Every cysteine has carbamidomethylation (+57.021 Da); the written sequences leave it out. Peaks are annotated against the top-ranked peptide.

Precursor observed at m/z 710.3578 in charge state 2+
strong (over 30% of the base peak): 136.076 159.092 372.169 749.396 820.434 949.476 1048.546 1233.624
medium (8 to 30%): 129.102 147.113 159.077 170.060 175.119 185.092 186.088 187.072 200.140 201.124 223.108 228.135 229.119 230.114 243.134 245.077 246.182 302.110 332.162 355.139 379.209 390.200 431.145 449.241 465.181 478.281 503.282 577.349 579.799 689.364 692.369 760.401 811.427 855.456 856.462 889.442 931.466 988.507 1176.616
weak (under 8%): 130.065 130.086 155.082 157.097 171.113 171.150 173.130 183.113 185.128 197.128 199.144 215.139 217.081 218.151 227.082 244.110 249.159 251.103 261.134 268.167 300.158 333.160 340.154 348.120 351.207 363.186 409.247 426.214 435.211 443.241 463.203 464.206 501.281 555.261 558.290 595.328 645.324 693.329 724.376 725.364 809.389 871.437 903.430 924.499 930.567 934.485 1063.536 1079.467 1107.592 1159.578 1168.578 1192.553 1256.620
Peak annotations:
175.119 → y1
379.209 → y3
478.281 → y4
577.349 → y5
692.369 → y6
749.396 → y7
820.434 → y8
949.476 → y9
1048.546 → y10
1176.616 → y11
1233.624 → y12
244.110 → b2
372.169 → b3
931.466 → y9-H2O
1159.578 → y11-NH3
579.799 → y11-H2O^2
355.139 → b3-NH3
129.102 → int. VG-CO
157.097 → int. VG
171.150 → int. VV-CO
186.088 → int. GQ
199.144 → int. VV
200.140 → int. QV-CO
201.124 → int. VE-CO
228.135 → int. QV
229.119 → int. VE
300.158 → int. VEA
159.092 → imm(W)
Leading candidate: WGQVEAGDVVGFR
Confidence in the match: almost certain, 99%
Other contenders: -
Mods: none
Molecular formula: C64H94N18O19
Precursor mass error: +4.8 ppm
Intensity explained: 48%
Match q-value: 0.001
Neutral mass: 1418.701 Da
Stretches of unproven order: G11-F12

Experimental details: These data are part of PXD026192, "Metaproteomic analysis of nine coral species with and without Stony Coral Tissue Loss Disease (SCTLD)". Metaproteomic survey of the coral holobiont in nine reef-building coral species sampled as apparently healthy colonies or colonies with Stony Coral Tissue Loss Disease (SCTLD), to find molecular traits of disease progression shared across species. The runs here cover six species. Proteolysis: trypsin. Acquisition was done on Orbitrap Fusion Lumos.